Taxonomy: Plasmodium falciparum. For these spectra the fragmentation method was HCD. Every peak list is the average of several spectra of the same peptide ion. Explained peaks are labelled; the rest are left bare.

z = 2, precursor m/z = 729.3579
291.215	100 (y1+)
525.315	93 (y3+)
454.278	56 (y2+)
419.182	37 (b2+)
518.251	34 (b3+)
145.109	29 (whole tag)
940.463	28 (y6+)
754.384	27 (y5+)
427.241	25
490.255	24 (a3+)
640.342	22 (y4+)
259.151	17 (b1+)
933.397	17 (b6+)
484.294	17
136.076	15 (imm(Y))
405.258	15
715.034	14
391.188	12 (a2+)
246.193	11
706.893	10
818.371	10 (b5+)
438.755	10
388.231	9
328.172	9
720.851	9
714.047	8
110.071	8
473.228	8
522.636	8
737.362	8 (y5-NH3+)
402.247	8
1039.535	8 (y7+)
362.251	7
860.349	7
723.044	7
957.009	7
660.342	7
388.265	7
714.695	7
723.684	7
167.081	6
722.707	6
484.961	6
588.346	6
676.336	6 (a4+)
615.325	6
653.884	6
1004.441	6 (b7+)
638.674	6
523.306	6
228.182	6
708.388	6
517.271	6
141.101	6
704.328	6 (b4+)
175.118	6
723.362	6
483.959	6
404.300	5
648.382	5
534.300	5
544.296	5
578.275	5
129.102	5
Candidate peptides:
1) [iTRAQ4plex]-NC[Carbamidomethyl]VWNDAYK[iTRAQ4plex]	99%
Modified residues: an iTRAQ 4-plex tag on the N-terminus, carbamidomethylation on C2 and an iTRAQ 4-plex tag on K9
Elemental formula: C59[13C]6H96N16[15N]2O18S
Theoretical neutral mass: 1456.7013 Da
Share of listed intensity explained: 62%